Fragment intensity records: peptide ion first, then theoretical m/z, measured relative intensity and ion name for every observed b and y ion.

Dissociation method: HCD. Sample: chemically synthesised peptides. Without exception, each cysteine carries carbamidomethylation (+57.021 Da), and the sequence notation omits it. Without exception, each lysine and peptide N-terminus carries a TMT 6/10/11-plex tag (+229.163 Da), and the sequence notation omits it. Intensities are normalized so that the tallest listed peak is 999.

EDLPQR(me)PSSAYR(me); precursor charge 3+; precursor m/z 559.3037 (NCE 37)
189.135: 629 y1
347.680: 150 y6++
359.213: 100 b1
432.738: 30 y7++
474.240: 999 b2
491.780: 100 b6++
510.267: 80 y4
545.294: 130 y9++
587.324: 699 b3
597.299: 140 y5
601.836: 729 y10++
627.338: 70 b9++
659.349: 120 y11++
662.857: 190 b10++
684.377: 40 b4
694.352: 789 y6
744.388: 130 b11++
812.435: 140 b5

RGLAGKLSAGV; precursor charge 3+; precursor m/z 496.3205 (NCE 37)
118.086: 500 y1
175.108: 999 y2
193.639: 162 b1++
222.150: 132 b2++
246.145: 191 y3
278.692: 59 b3++
314.211: 88 b4++
333.177: 59 y4
342.721: 29 b5++
386.271: 147 b1
443.293: 147 b2
446.261: 44 y5
521.350: 529 b6++
556.377: 103 b3
577.892: 470 b7++
621.408: 823 b8++
627.414: 73 b4
656.927: 529 b9++
684.435: 132 b5
685.438: 485 b10++
860.540: 88 y7
931.577: 73 y8
1044.661: 44 y9
1101.683: 29 y10

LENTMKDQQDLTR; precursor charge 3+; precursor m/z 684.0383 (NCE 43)
175.119: 989 y1
276.167: 170 y2
343.254: 390 b1
389.251: 999 y3
472.297: 350 b2
504.278: 90 y4
586.340: 210 b3
588.347: 100 b6++
616.843: 10 y8++
632.336: 50 y5
645.860: 210 b7++
682.364: 30 y9++
687.387: 170 b4
709.889: 40 b8++
760.395: 390 y6
773.919: 30 b9++
789.909: 20 y11++
818.428: 90 b5
831.432: 130 b10++
854.430: 20 y12++
875.422: 80 y7

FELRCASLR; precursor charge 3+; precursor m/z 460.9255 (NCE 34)
175.119: 370 y1
288.203: 40 y2
375.235: 120 y3
377.239: 120 b1
381.706: 40 y6++
388.237: 110 b4++
438.248: 999 y7++
446.272: 220 y4
468.252: 70 b5++
502.769: 30 y8++
503.771: 80 b6++
506.281: 649 b2
547.287: 300 b7++
603.829: 240 b8++
606.303: 290 y5
619.365: 100 b3

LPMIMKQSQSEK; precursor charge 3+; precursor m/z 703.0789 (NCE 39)
343.254: 999 b1
376.276: 402 y1
440.307: 37 b2
505.318: 73 y2
571.348: 97 b3
586.869: 61 b6++
592.350: 171 y3
646.882: 73 y7++
650.898: 37 b7++
684.432: 61 b4
694.414: 24 b8++
712.403: 110 y8++
720.409: 61 y4
758.443: 24 b9++
768.945: 73 y9++
807.441: 171 y5
815.472: 37 b5
834.465: 37 y10++
866.481: 37 b11++
882.991: 585 y11++
935.500: 97 y6
1292.757: 12 y7

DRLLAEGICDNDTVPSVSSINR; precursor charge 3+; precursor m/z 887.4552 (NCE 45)
175.119: 430 y1
251.153: 100 b2++
289.162: 100 y2
307.695: 40 b3++
345.197: 170 b1
364.237: 50 b4++
399.755: 70 b5++
402.246: 60 y3
464.277: 290 b6++
489.278: 100 y4
492.787: 380 b7++
501.298: 140 b2
549.329: 120 b8++
576.310: 220 y5
614.382: 50 b3
629.345: 80 b9++
675.378: 140 y6
686.858: 310 b10++
727.466: 80 b4
743.880: 50 b11++
762.410: 290 y7
798.503: 80 b5
801.393: 200 b12++
859.463: 999 y8
927.546: 190 b6
958.532: 90 y9
984.568: 350 b7
1059.579: 150 y10
1097.652: 70 b8
1288.649: 30 y12
1372.709: 70 b10
1601.779: 50 b12

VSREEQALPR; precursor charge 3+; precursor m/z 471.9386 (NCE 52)
175.119: 999 y1
193.132: 26 y3++
272.172: 776 y2
286.690: 184 b3++
329.239: 618 b1
351.211: 118 b4++
385.256: 131 y3
415.732: 526 b5++
416.271: 210 b2
456.293: 223 y4
479.761: 263 b6++
515.280: 39 b7++
543.289: 13 y9++
584.352: 92 y5
713.394: 53 y6
830.457: 53 b5
842.437: 53 y7
958.516: 39 b6